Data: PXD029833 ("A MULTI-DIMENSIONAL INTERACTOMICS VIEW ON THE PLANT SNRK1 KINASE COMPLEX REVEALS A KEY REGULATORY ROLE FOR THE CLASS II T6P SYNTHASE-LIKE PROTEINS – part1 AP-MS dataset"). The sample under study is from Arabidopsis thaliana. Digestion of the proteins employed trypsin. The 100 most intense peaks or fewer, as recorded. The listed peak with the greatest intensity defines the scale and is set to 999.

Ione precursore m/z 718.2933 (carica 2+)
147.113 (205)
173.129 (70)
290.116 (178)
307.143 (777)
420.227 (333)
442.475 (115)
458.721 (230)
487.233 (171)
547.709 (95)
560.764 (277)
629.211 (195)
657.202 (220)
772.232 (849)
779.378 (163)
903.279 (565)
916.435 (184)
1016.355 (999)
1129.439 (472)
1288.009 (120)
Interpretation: C[+39.9949]GDFGHDMILC[+57.0215]K
P(correct): 0.70
Observed mass: 1434.572 Da
Marked peaks:
  1016.355 b9
  772.232 b7
  307.143 y2
  903.279 b8
  1129.439 b10
  420.227 y3
  560.764 y9^2+
  458.721 y7^2+
  657.202 b6
  147.113 y1
  629.211 a6
  916.435 y7
  290.116 y2-NH3
  487.233 y8^2+
  779.378 y6